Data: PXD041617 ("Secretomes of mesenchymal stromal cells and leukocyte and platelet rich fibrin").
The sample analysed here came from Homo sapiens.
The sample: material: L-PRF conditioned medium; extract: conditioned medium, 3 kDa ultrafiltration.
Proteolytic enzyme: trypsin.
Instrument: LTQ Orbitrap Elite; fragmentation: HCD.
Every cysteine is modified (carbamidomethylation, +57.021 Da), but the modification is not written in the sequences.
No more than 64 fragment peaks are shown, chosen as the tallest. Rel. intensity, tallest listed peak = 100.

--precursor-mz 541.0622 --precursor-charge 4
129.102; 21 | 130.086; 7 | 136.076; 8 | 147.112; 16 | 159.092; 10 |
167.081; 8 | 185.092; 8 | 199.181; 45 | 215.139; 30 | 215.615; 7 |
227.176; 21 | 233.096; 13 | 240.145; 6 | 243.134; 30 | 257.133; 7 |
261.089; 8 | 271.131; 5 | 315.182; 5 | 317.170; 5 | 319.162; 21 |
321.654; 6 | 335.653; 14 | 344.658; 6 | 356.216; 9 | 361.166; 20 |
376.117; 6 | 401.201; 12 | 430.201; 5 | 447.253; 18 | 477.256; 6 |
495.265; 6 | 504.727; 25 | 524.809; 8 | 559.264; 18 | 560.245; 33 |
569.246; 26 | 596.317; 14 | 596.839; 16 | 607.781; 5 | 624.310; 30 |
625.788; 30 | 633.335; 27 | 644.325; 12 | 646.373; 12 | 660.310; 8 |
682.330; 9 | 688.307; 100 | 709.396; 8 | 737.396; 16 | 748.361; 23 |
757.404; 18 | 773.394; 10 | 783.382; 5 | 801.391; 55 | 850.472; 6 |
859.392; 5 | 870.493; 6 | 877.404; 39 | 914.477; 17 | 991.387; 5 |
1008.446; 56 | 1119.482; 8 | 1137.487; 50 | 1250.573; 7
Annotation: [(147.11, "y1+"), (524.81, "y9++"), (596.84, "y11++"), (646.37, "y12++"), (644.33, "b6+"), (757.40, "b7+"), (870.49, "b8+"), (129.10, "y1-H2O+"), (130.09, "y1-NH3+"), (136.08, "immonium Y")]
Possible identities:
1. KGEISELLVGSPSIRALYTK (confidence 0.90)
Modified residues: none; Molecular formula: C97H165N25O30; Bond coverage: 6 of 19; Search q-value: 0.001; Source protein: BSD domain-containing protein 1 (BSDC1, Q9NW68); Species: Homo sapiens